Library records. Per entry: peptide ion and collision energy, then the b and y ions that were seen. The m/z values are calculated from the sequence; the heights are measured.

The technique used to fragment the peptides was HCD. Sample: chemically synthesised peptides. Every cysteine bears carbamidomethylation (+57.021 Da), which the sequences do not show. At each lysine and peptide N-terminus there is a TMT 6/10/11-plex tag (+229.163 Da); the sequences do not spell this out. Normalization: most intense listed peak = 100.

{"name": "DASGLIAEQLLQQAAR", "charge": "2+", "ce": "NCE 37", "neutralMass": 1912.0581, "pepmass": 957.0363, "moz": [175.119, 246.156, 317.193, 345.197, 416.234, 445.252, 503.266, 560.288, 573.310, 673.372, 686.394, 786.456, 799.478, 857.493, 927.537, 986.536, 1056.580, 1114.594, 1127.617, 1227.678, 1240.701, 1340.762, 1353.785, 1410.806, 1468.821, 1497.838, 1568.875, 1596.879, 1667.917, 1738.954], "y": [40, 7, 11, 83, 37, 13, 32, 57, 15, 100, 18, 75, 15, 42, 37, 39, 23, 34, 62, 22, 39, 12, 12, 25, 6, 26, 44, 2, 3, 7], "ann": ["y1", "y2", "y3", "b1", "b2", "y4", "b3", "b4", "y5", "b5", "y6", "b6", "y7", "b7", "y8", "b8", "y9", "b9", "y10", "b10", "y11", "b11", "y12", "y13", "b12", "y14", "y15", "b13", "b14", "b15"]}

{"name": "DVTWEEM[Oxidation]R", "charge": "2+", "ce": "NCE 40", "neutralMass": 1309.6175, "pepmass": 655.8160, "moz": [175.119, 322.154, 345.197, 444.266, 451.197, 545.313, 731.393, 860.435, 989.478], "y": [77, 13, 100, 41, 3, 64, 27, 36, 18], "ann": ["y1", "y2", "b1", "b2", "y3", "b3", "b4", "b5", "b6"]}

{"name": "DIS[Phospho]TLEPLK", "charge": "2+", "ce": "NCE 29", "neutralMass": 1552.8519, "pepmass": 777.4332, "moz": [345.197, 376.276, 458.281, 489.360, 586.413, 715.455, 828.539, 839.411, 929.587, 968.454, 1096.585], "y": [30, 52, 23, 7, 100, 22, 14, 5, 19, 28, 4], "ann": ["b1", "y1", "b2", "y2", "y3", "y4", "y5", "b5", "y6", "b6", "y7"]}

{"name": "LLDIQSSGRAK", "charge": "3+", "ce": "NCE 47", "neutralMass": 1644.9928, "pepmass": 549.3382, "moz": [302.211, 330.721, 343.254, 374.237, 376.276, 417.753, 447.313, 456.338, 481.783, 538.325, 571.365, 595.838, 600.351, 652.380, 684.449, 747.467, 812.508, 834.500, 899.540, 962.558, 1043.593, 1075.642, 1190.669, 1303.753], "y": [2, 4, 46, 3, 28, 3, 33, 19, 3, 18, 100, 3, 2, 5, 12, 2, 4, 5, 1, 4, 1, 3, 3, 1], "ann": ["y3^2", "y4^2", "b1", "y5^2", "y1", "y6^2", "y2", "b2", "y7^2", "y8^2", "b3", "y9^2", "b9^2", "y10^2", "b4", "y5", "b5", "y6", "b6", "y7", "b8", "y8", "y9", "y10"]}

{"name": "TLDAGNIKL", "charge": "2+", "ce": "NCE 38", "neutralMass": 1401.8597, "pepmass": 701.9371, "moz": [331.218, 444.302, 480.290, 489.360, 559.329, 602.444, 630.366, 636.390, 687.387, 716.487, 773.508, 801.430, 844.545, 914.514, 959.572, 1072.656], "y": [44, 20, 3, 42, 100, 12, 15, 36, 13, 8, 19, 39, 58, 24, 21, 17], "ann": ["b1", "b2", "y7^2", "y2", "b3", "y3", "b4", "b8^2", "b5", "y4", "y5", "b6", "y6", "b7", "y7", "y8"]}

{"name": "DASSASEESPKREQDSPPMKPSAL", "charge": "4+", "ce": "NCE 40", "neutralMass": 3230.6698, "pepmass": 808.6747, "moz": [132.102, 203.139, 290.171, 345.197, 387.224, 416.234, 486.791, 503.266, 535.318, 562.301, 568.637, 590.298, 654.337, 661.335, 692.680, 721.690, 742.749, 748.367, 754.041, 774.401, 830.072, 875.522, 877.410, 916.973, 939.488, 972.575, 1006.453, 1038.516, 1069.628, 1082.032, 1093.485, 1156.660], "y": [5, 6, 7, 100, 34, 28, 6, 25, 14, 11, 2, 32, 7, 33, 94, 14, 11, 29, 7, 5, 7, 5, 26, 4, 5, 26, 21, 20, 20, 5, 8, 15], "ann": ["y1", "y2", "y3", "b1", "y4", "b2", "y7^2", "b3", "y8^2", "y13^3", "b12^3", "b4", "b14^3", "b5", "b15^3", "b16^3", "y16^3", "b6", "b17^3", "b11^2", "b19^3", "y6", "b7", "b13^2", "y22^3", "y7", "b8", "b15^2", "y8", "b16^2", "b9", "y9"]}

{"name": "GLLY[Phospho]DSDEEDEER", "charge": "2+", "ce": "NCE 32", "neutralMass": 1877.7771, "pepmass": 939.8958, "moz": [175.119, 287.192, 304.162, 400.276, 433.204, 513.360, 548.231, 677.274, 756.389, 806.316, 871.416, 921.343, 958.448, 1008.375, 1073.475, 1123.402, 1202.518, 1331.561, 1366.432, 1446.588, 1479.516, 1575.630, 1592.600, 1704.673], "y": [81, 44, 76, 62, 100, 52, 30, 27, 19, 86, 91, 9, 8, 86, 78, 13, 19, 15, 16, 32, 16, 25, 10, 18], "ann": ["y1", "b1", "y2", "b2", "y3", "b3", "y4", "y5", "b4", "y6", "b5", "y7", "b6", "y8", "b7", "y9", "b8", "b9", "y10", "b10", "y11", "b11", "y12", "b12"]}

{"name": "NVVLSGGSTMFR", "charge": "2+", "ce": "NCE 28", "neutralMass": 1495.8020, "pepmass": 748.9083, "moz": [175.119, 322.187, 344.213, 443.282, 542.350, 655.434, 742.466, 755.350, 842.383, 856.509, 955.467, 1044.589, 1054.535, 1153.603, 1175.629, 1322.698], "y": [56, 13, 69, 100, 95, 77, 29, 29, 72, 12, 77, 14, 73, 41, 27, 18], "ann": ["y1", "y2", "b1", "b2", "b3", "b4", "b5", "y7", "y8", "b7", "y9", "b9", "y10", "y11", "b10", "b11"]}

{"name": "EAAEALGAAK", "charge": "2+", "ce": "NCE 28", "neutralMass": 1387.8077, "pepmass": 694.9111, "moz": [359.213, 376.276, 430.250, 447.313, 501.287, 518.350, 575.371, 630.330, 688.456, 701.367, 759.493, 814.451, 871.472, 888.535, 942.509, 959.572, 1013.547, 1030.609], "y": [49, 56, 32, 38, 44, 22, 100, 79, 56, 81, 61, 58, 23, 33, 30, 27, 20, 36], "ann": ["b1", "y1", "b2", "y2", "b3", "y3", "y4", "b4", "y5", "b5", "y6", "b6", "b7", "y7", "b8", "y8", "b9", "y9"]}

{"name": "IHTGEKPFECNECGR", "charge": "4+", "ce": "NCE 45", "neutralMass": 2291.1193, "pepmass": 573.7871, "moz": [175.119, 232.140, 240.660, 291.184, 319.695, 343.254, 375.566, 384.216, 392.171, 407.917, 480.313, 521.214, 562.845, 581.361, 611.371, 635.257, 638.382, 684.906, 749.427, 763.358, 767.425, 795.287, 856.390, 924.330, 1071.398, 1168.451], "y": [25, 20, 41, 20, 21, 100, 15, 19, 37, 3, 55, 20, 31, 6, 1, 23, 8, 3, 7, 2, 17, 27, 1, 15, 11, 11], "ann": ["y1", "y2", "b2^2", "b3^2", "b4^2", "b1", "b6^3", "b5^2", "y3", "b7^3", "b2", "y4", "b6^2", "b3", "b7^2", "y5", "b4", "b8^2", "b9^2", "y10^2", "b5", "y6", "y12^2", "y7", "y8", "y9"]}

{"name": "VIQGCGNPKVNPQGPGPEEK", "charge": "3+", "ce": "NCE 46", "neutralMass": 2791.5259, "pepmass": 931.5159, "moz": [329.239, 366.210, 376.276, 442.323, 505.318, 570.381, 627.403, 634.361, 706.908, 731.414, 787.433, 788.435, 813.464, 844.455, 885.488, 942.509, 958.498, 1055.551, 1070.568, 1167.621], "y": [100, 4, 46, 48, 25, 28, 12, 8, 11, 26, 13, 20, 4, 11, 24, 21, 27, 5, 4, 8], "ann": ["b1", "y4^2", "y1", "b2", "y2", "b3", "b4", "y3", "b9^2", "y4", "b5", "y5", "b11^2", "b6", "y6", "y7", "b7", "b8", "y8", "y9"]}